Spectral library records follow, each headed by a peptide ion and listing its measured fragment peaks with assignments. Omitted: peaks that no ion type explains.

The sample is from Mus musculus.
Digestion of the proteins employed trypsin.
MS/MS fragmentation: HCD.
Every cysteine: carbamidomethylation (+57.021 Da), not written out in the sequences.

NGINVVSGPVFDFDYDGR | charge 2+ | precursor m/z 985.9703
120.081 (311) [imm(F)]
136.076 (210) [imm(Y)]
144.077 (98) [a2]
172.072 (611) [b2]
175.119 (318) [y1]
186.124 (327) [int(NV-CO)]
200.139 (91) [int(IN-CO)]
214.119 (330) [int(NV)]
228.135 (334) [int(IN)]
232.140 (822) [y2]
268.129 (280) [b3-NH3]
285.156 (754) [b3]
313.187 (213) [int(NVV)]
327.203 (93) [int(INV)]
381.189 (84) [b4-H2O]
382.172 (219) [b4-NH3]
384.225 (103) [int(GINV)]
399.199 (479) [b4]
470.270 (108) [a5]
481.242 (426) [b5-NH3]
498.268 (490) [b5]
510.231 (451) [y4]
772.330 (379) [y6]
887.353 (97) [y7]
1034.418 (95) [y8]
1230.541 (421) [y10]
1287.572 (475) [y11]
1374.599 (999) [y12]
1473.661 (440) [y13]
1474.666 (470) [y13 isotope]
Estimated confidence: confident, 99%